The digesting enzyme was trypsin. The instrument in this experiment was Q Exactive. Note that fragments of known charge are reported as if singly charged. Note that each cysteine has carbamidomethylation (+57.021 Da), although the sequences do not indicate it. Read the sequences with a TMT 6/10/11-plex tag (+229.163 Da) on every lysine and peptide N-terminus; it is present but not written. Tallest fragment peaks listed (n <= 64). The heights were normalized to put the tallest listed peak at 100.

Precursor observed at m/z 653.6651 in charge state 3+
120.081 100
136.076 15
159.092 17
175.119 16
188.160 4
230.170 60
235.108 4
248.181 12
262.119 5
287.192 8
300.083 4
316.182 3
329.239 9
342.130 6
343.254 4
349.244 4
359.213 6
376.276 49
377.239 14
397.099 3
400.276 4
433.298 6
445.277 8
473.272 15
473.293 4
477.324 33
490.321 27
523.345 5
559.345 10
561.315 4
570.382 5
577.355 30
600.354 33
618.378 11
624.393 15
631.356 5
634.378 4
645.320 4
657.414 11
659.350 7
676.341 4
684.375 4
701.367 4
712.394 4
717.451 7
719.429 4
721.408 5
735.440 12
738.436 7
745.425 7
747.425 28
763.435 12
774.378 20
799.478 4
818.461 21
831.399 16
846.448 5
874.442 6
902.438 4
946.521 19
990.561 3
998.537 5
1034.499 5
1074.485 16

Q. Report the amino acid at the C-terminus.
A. Residue: lysine (K).

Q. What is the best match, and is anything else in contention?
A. GWWDGAGDFNFTK
Certainty: secure, 99%

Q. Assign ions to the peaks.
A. 376.276 (y1), 477.324 (y2), 624.393 (y3), 738.436 (y4), 287.192 (b1), 473.272 (b2), 659.350 (b3), 774.378 (b4), 831.399 (b5), 902.438 (b6), 1074.485 (b8), 721.408 (y4-NH3), 445.277 (a2), 631.356 (a3), 874.442 (a6), 262.119 (internal FN), 120.081 (Imm-F), 159.092 (Imm-W), 230.170 (whole tag)

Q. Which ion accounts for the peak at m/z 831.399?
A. mz=831.399; ion=b5; description=the first 5 residues (GWWDG), charge 1+

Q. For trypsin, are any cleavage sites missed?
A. The peptide contains none.

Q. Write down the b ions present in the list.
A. b1, b2, b3, b4, b5, b6 and b8.

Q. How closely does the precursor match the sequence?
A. The m/z should be 653.6649 in theory, so the error is +0.3 ppm.